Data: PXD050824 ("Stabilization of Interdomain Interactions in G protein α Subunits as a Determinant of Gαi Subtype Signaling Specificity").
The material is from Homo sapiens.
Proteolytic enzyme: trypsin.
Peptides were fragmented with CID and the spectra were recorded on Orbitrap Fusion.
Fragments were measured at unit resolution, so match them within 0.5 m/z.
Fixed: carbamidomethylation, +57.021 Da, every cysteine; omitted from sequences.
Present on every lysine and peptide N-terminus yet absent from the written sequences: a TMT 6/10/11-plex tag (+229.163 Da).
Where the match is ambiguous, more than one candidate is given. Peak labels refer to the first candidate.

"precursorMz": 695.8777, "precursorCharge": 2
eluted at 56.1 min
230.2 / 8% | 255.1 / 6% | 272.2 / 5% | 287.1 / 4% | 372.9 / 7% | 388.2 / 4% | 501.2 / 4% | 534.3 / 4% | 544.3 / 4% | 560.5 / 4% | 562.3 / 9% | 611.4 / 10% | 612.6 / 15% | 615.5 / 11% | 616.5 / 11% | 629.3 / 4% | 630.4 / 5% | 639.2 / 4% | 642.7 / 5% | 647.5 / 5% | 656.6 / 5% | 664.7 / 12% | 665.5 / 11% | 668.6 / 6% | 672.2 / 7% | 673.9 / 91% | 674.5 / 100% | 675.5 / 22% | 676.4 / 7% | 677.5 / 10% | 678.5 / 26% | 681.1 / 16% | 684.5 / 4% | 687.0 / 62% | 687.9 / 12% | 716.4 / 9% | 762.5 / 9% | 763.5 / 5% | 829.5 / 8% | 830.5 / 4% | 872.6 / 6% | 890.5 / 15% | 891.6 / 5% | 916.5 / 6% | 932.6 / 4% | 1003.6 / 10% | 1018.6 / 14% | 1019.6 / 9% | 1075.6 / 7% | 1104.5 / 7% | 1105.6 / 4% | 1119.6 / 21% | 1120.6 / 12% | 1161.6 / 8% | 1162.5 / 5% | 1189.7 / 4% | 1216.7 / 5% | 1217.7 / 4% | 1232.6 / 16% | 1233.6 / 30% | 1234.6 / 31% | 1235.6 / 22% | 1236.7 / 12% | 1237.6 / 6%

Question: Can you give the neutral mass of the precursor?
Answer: 1389.741 Da, obtained as 2 × (m/z − 1.00728).

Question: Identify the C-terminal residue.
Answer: Arginine [R].

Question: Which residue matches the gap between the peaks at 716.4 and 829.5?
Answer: Measured gap 113.1 versus residue mass 113.1: a match to leucine or isoleucine (L/I).

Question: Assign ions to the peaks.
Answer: 272.2 [y2 +PR] | 629.3 [y5 +QQT] | 716.4 [y6 +S] | 829.5 [y7 +L] | 916.5 [y8 +S] | 1003.6 [y9 +S] | 287.1 [b1 +G] | 388.2 [b2 +T] | 562.3 [b4 +SS] | 762.5 [b6 +LS] | 890.5 [b7 +Q] | 1018.6 [b8 +Q] | 1119.6 [b9 +T] | 1216.7 [b10 +P] | 255.1 [y2-NH3] | 611.4 [y5-H2O] | 544.3 [b4-H2O] | 872.6 [b7-H2O] | 534.3 [a4] | 647.5 [a5] | 687.0 [prec-H2O²⁺] | 763.5 [b6 M+1] | 830.5 [y7 M+1] | 891.6 [b7 M+1] | 1019.6 [b8 M+1] | 1120.6 [b9 M+1] | 1217.7 [b10 M+1]

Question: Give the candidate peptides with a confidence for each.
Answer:
1) GTSSLSQQTPR (prob. 99%)

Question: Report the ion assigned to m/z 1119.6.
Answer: At m/z 1119.6: b9, corresponding to the first 9 residues (GTSSLSQQT), charge 1+.

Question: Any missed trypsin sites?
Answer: There are none.

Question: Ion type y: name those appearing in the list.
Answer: y2, y5, y6, y7, y8 and y9.